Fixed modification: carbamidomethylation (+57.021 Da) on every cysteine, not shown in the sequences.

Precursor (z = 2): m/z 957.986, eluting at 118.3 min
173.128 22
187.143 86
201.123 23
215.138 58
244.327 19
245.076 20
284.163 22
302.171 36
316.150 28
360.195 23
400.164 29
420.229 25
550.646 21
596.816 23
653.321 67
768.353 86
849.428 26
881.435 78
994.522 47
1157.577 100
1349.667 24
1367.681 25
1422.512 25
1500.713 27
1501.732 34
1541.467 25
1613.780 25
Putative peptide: TLSLDEVYLIDSGAQYK, firm, 99%
Modifications: none | Chemical formula: C86H135N19O30 | Share of listed intensity explained: 76% | Backbone bonds with an ion: 9 of 16 | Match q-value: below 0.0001 | From protein: Xaa-Pro aminopeptidase 1 (XPNPEP1, Q9NQW7) | Protein positions: 405-421 | Observed mass: 1913.957 Da | Order not fixed by the main ion series: T1-L2, D5-V7, G13-K17
Marked peaks:
173.128 22 int(LS-CO)
187.143 86 a2
201.123 23 int(LS)
215.138 58 b2
244.327 19 n/a
245.076 20 int(DE)
284.163 22 b3-H2O
302.171 36 b3
316.150 28 int(SLD)
360.195 23 n/a
400.164 29 n/a
420.229 25 n/a
550.646 21 n/a
596.816 23 n/a
653.321 67 y6
768.353 86 y7
849.428 26 n/a
881.435 78 y8
994.522 47 y9
1157.577 100 y10
1349.667 24 b12
1367.681 25 y12-H2O
1422.512 25 n/a
1500.713 27 y13
1501.732 34 n/a
1541.467 25 n/a
1613.780 25 y14

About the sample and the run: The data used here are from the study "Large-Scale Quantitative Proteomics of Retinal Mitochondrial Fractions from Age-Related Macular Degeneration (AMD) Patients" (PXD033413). The analysed material came from Homo sapiens. Recorded for this sample: material: retinal pigment epithelium, organelle-enriched fraction; clinical group: early AMD (Minnesota Grading System stage 2). The enzyme used for digestion was trypsin. These spectra were measured on Orbitrap Fusion Lumos.